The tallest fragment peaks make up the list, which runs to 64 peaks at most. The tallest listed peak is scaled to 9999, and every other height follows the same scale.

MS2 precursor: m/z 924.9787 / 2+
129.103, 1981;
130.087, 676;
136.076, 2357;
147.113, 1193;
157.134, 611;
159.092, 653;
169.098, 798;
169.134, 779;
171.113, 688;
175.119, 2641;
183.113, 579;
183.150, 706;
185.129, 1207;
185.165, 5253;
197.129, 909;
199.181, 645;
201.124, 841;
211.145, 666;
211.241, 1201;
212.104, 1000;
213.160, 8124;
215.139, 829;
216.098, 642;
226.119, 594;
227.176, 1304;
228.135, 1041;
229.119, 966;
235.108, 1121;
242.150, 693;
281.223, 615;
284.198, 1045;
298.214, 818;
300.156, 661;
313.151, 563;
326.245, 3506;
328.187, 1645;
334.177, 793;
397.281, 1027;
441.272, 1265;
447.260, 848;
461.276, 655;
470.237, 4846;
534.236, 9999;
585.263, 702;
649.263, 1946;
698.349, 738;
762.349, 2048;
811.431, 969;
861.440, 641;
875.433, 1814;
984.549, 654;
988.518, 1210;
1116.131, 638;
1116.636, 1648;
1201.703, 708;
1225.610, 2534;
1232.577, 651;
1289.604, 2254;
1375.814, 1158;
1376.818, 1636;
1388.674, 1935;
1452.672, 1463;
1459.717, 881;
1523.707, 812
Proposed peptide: VLLAYGDELLLDPM(ox)DR
Probability correct: 0.98
Modifications: oxidation on M14; Calculated monoisotopic mass: 1847.9339 Da; Precursor mass error: +4.8 ppm; Explained intensity: 69%; Precursor neutral mass: 1847.943 Da; Residues whose order the peaks leave open: V1-L2, D7-E8, P13-D15
Fragment matches:
129.103, 1981 "n/a";
130.087, 676 "n/a";
136.076, 2357 "immonium Y";
147.113, 1193 "n/a";
157.134, 611 "int(LA-CO)";
159.092, 653 "n/a";
169.098, 798 "n/a";
169.134, 779 "n/a";
171.113, 688 "n/a";
175.119, 2641 "y1";
183.113, 579 "n/a";
183.150, 706 "n/a";
185.129, 1207 "int(LA)";
185.165, 5253 "a2";
197.129, 909 "n/a";
199.181, 645 "int(LL-CO)";
201.124, 841 "int(LD-CO)";
211.145, 666 "n/a";
211.241, 1201 "n/a";
212.104, 1000 "n/a";
213.160, 8124 "b2";
215.139, 829 "n/a";
216.098, 642 "n/a";
226.119, 594 "n/a";
227.176, 1304 "int(LL)";
228.135, 1041 "n/a";
229.119, 966 "int(LD)";
235.108, 1121 "int(AY)";
242.150, 693 "n/a";
281.223, 615 "n/a";
284.198, 1045 "n/a";
298.214, 818 "int(LLA)";
300.156, 661 "n/a";
313.151, 563 "n/a";
326.245, 3506 "b3";
328.187, 1645 "n/a";
334.177, 793 "n/a";
397.281, 1027 "b4";
441.272, 1265 "n/a";
447.260, 848 "n/a";
461.276, 655 "int(LLAY)";
470.237, 4846 "y4-CH4SO";
534.236, 9999 "y4";
585.263, 702 "y5-CH4SO";
649.263, 1946 "y5";
698.349, 738 "y6-CH4SO";
762.349, 2048 "y6";
811.431, 969 "y7-CH4SO";
861.440, 641 "b8";
875.433, 1814 "y7";
984.549, 654 "n/a";
988.518, 1210 "y8";
1116.131, 638 "n/a";
1116.636, 1648 "n/a";
1201.703, 708 "n/a";
1225.610, 2534 "y11-CH4SO";
1232.577, 651 "y10";
1289.604, 2254 "y11";
1375.814, 1158 "n/a";
1376.818, 1636 "n/a";
1388.674, 1935 "y12-CH4SO";
1452.672, 1463 "y12";
1459.717, 881 "y13-CH4SO";
1523.707, 812 "y13"

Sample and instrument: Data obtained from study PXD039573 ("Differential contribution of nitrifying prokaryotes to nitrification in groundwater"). Conditions of this sample: material: groundwater filter biomass (0.2 µm); setting: karstic carbonate rock aquifer groundwater; extract: phenol-chloroform protein extract, in-gel tryptic digest. The proteins were cleaved with trypsin. Fragmentation by HCD; spectra measured on Q Exactive HF.